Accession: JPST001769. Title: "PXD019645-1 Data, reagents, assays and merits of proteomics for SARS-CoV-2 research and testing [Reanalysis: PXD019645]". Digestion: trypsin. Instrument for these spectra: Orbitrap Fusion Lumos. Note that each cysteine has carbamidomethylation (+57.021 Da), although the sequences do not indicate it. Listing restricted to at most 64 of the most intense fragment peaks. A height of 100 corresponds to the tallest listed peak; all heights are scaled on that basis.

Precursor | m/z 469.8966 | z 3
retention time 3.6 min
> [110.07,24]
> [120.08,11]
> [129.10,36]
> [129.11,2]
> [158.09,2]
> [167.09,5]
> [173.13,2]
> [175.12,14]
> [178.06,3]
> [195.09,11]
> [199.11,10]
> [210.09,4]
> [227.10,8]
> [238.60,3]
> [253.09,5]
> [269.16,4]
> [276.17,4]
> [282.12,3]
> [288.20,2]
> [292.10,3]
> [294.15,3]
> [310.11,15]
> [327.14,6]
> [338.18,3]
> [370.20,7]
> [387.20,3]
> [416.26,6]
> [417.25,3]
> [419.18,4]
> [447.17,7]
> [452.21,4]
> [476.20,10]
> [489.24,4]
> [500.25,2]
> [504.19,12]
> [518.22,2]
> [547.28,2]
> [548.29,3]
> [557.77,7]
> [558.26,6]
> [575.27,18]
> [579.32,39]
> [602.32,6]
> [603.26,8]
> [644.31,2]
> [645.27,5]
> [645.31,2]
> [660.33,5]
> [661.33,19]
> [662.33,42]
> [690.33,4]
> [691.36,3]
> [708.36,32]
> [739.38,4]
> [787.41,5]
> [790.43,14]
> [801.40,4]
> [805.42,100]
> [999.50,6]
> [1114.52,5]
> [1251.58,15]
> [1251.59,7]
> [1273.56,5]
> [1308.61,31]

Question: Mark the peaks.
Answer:
H immonium: 110.07
a2: 129.10
R immonium: 129.11
y1-NH3: 158.09
internal-GH-CO: 167.09
y1: 175.12
internal-GH: 195.09
internal-PE-CO: 199.11
internal-PE: 227.10
internal-HD: 253.09
y2: 288.20
b3: 294.15
internal-GHD: 310.11
y3: 416.26
internal-HDGH: 447.17
y8^2: 500.25
internal-PEYQ: 518.22
y9^2: 557.77
a6: 575.27
y4: 579.32
b6: 603.26
y5: 708.36
y6-H2O: 787.41
y6: 805.42
y8: 999.50
y9: 1114.52
y10: 1251.59
y11: 1308.61

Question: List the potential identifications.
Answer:
#1 VGHDGHPEYQIR, firm, 99%

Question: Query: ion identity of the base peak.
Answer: The annotation at m/z 805.42 is y6, which stands for the last 6 residues (PEYQIR), charge 1+.

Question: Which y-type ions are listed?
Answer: y1, y2, y3, y4, y5, y6, y8, y9, y10 and y11.

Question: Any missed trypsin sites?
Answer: None were missed.

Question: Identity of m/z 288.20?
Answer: m/z 288.20 corresponds to y2, i.e. the last 2 residues (IR), charge 1+.